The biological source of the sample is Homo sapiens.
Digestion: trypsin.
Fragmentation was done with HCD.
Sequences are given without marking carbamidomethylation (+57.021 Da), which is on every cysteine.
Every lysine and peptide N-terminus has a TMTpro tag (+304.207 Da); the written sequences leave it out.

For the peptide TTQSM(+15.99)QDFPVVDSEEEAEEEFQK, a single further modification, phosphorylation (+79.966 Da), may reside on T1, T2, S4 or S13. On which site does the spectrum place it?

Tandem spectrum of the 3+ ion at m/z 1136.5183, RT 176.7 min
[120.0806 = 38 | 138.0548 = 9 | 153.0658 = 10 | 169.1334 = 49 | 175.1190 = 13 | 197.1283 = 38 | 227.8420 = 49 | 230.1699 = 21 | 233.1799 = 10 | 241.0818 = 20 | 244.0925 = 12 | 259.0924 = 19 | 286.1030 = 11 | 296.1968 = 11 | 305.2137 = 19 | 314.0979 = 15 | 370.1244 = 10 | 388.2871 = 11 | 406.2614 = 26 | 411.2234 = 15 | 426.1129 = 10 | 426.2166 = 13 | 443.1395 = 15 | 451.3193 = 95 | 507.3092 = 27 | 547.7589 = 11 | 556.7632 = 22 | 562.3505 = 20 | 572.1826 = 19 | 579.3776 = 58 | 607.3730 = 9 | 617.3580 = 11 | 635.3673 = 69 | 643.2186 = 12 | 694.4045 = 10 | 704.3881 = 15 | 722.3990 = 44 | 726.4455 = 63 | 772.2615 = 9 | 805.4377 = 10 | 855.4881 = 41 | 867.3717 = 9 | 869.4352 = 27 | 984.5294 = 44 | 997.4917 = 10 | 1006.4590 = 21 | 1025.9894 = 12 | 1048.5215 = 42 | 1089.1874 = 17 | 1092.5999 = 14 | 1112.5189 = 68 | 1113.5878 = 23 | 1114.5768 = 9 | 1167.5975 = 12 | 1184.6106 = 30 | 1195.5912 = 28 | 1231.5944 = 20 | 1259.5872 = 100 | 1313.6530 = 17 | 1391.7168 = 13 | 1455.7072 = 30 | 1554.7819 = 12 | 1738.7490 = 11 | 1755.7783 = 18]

Evidence: b4 at 722.3990, b7 at 1112.5189 and b8 at 1259.5872. Fits S13. Does not fit S4. S13 accounts for b3 at 635.3673, b7 at 1112.5189 and b8 at 1259.5872, which T2 cannot do. Checked against b3 at 635.3673, b7 at 1112.5189 and b8 at 1259.5872: S13 fits, no fit for T1. Modification site S13, peptide TTQSM(+15.99)QDFPVVDS(+79.97)EEEAEEEFQK.

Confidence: 99%
Peak labels: y1 at 451.3193, y2 at 579.3776, y3 at 726.4455, y4 at 855.4881, y5 at 984.5294, y7 at 1184.6106, y8 at 1313.6530, y11 at 1738.7490, b1 at 406.2614, b2 at 507.3092, b3 at 635.3673, b4 at 722.3990, b5 at 869.4352, b6 at 997.4917, b7 at 1112.5189, b8 at 1259.5872, b10 at 1455.7072, b11 at 1554.7819, y2-NH3 at 562.3505, y12-H3PO4 at 1755.7783, y15-H3PO4²⁺ at 1025.9894, b3-H2O at 617.3580, b4-H2O at 704.3881, b5-CH4SO at 805.4377, b7-CH4SO at 1048.5215, b8-CH4SO at 1195.5912, b10-CH4SO at 1391.7168, a3 at 607.3730, a4 at 694.4045, a8 at 1231.5944, PV-CO internal at 169.1334, PV internal at 197.1283, EE-H2O internal at 241.0818, QD internal at 244.0925, EE internal at 259.0924, PVV internal at 296.1968, PVVD internal at 411.2234, immonium F at 120.0806, intact tag at 305.2137